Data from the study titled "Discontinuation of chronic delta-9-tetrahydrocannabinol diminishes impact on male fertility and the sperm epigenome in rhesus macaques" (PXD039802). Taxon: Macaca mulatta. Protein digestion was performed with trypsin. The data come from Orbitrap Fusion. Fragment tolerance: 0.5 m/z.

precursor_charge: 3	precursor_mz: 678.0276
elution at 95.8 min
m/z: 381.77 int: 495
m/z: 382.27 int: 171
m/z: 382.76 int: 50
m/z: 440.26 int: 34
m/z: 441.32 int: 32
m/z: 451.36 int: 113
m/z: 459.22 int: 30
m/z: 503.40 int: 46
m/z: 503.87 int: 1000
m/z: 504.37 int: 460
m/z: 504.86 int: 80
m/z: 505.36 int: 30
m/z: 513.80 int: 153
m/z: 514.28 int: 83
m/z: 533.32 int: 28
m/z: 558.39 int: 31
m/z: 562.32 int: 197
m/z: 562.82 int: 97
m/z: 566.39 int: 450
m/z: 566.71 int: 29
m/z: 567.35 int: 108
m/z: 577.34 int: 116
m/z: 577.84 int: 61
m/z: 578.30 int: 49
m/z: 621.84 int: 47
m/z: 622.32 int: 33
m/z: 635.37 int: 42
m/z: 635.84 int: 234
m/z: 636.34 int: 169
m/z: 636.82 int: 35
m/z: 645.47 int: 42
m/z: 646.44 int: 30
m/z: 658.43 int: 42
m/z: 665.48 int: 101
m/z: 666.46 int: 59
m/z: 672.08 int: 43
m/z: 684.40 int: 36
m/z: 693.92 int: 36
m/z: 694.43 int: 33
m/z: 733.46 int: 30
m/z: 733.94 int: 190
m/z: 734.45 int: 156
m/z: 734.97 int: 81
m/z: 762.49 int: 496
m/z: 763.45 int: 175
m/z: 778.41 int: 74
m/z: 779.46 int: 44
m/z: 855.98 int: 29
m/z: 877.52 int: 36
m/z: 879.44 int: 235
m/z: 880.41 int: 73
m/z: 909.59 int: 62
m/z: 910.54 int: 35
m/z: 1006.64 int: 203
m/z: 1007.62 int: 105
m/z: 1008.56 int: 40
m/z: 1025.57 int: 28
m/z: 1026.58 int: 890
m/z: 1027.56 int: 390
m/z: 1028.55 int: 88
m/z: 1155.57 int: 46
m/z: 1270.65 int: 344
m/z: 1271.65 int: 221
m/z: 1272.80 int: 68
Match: (tmtpro)-QMADEFPFPVDK(tmtpro)
ID confidence: 0.99
Alternative assignments: none close
Modifications: a TMTpro tag on the N-terminus and a TMTpro tag on K12
Elemental formula: C81[13C]14H144N16[15N]4O26S
Precursor mass error: -1.1 ppm
Backbone bonds with an ion: 8 of 11
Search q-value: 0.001
Measured neutral mass: 2031.061 Da
Assigned peaks: 503.87 is y6^2+ | 1026.58 is b6 | 762.49 is y4 | 381.77 is y4^2+ | 566.39 is y2 | 1027.56 is b6 isotope | 1270.65 is b8 | 879.44 is b5 | 635.84 is b8^2+ | 1271.65 is b8 isotope | 1006.64 is y6 | 562.32 is b7^2+ | 733.94 is b10^2+ | 763.45 is y4 isotope | 513.80 is b6^2+ | 577.34 is y7^2+ | 451.36 is y1 | 1007.62 is y6 isotope | 665.48 is y3 | 880.41 is b5 isotope | 909.59 is y5 | 635.37 is b3 | 684.40 is b9^2+ | 910.54 is y5 isotope